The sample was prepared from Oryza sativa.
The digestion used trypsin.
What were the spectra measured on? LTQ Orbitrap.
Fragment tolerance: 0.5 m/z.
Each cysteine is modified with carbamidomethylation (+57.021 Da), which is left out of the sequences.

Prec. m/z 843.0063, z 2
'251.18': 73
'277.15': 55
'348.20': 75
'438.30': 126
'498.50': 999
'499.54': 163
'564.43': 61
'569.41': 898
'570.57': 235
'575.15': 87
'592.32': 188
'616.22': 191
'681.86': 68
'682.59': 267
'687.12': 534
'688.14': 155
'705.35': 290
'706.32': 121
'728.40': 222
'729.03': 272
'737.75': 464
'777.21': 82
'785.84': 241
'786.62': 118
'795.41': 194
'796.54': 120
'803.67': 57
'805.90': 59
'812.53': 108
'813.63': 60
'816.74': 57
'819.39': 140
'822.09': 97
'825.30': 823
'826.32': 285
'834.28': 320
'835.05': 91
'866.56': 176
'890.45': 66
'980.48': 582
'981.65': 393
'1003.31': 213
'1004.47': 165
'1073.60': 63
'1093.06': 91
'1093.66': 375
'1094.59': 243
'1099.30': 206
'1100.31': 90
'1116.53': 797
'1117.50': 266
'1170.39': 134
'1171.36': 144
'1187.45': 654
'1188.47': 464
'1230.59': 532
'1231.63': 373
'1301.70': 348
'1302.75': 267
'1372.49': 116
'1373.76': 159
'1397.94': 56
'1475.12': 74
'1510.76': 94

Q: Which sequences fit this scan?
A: NPTAAHLNALLAPLLR - secure

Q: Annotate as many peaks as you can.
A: 498.50 [y4]; 569.41 [y5]; 682.59 [y6]; 795.41 [y7]; 866.56 [y8]; 980.48 [y9]; 1093.66 [y10]; 1230.59 [y11]; 616.22 [y11^2+]; 1301.70 [y12]; 687.12 [y13^2+]; 737.75 [y14^2+]; 785.84 [y15^2+]; 592.32 [b6]; 705.35 [b7]; 819.39 [b8]; 890.45 [b9]; 1003.31 [b10]; 1116.53 [b11]; 1187.45 [b12]; 1397.94 [b14]; 1510.76 [b15]; 728.40 [y14-H2O^2+]; 438.30 [b5-NH3]; 575.15 [b6-NH3]; 564.43 [a6]; 834.28 [precursor-H2O^2+]; 499.54 [y4 M+1]; 570.57 [y5 M+1]; 706.32 [b7 M+1]; 796.54 [y7 M+1]; 981.65 [y9 M+1]; 1004.47 [b10 M+1]; 1094.59 [y10 M+1]; 1117.50 [b11 M+1]; 1188.47 [b12 M+1]; 1231.63 [y11 M+1]; 1302.75 [y12 M+1]

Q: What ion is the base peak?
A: m/z 498.50 is y4: the last 4 residues (PLLR), charge 1+.

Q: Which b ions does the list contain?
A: b6, b7, b8, b9, b10, b11, b12, b14 and b15.